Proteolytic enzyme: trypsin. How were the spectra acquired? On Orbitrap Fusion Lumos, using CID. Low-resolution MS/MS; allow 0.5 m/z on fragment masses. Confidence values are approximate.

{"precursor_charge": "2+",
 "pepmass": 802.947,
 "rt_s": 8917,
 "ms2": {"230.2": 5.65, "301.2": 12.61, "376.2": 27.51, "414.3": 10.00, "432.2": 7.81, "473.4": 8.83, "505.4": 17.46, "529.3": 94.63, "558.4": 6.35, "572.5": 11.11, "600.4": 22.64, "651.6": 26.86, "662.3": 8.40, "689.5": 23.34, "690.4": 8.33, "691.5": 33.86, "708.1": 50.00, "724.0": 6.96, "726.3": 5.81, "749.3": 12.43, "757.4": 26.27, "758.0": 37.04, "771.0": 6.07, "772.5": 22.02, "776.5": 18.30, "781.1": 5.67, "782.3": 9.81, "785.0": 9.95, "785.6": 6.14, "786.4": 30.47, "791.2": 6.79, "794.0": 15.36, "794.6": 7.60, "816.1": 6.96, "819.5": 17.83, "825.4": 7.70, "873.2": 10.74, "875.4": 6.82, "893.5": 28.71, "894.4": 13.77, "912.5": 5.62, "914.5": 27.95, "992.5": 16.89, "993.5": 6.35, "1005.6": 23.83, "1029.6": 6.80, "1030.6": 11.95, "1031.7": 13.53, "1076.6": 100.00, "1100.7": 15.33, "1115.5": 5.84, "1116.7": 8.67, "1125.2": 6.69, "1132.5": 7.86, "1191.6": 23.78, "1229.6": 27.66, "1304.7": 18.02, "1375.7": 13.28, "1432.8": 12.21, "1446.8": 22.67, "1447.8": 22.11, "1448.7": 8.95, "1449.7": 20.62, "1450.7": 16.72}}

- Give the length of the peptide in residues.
  9 amino acid residues.

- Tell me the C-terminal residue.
  Lysine, i.e. K.

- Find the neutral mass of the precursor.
  1603.879 Da [(m/z − 1.00728) × 2].

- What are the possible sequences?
  1. (+229.16)-ALDAWQWEK(+229.16) (confidence 99%)

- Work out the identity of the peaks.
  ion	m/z
b1	301.2
y1	376.2
b2	414.3
y2	505.4
b3	529.3
b4	600.4
y3	691.5
b5	786.4
parent-H2O++	794.0
y4	819.5
b6	914.5
y5	1005.6
y6	1076.6
b7	1100.7
y7	1191.6
b8	1229.6
y8	1304.7

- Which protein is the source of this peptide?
  Partner and localizer of BRCA2 (PALB2, Q86YC2), residues 900 to 908.

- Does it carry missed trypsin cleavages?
  There are none.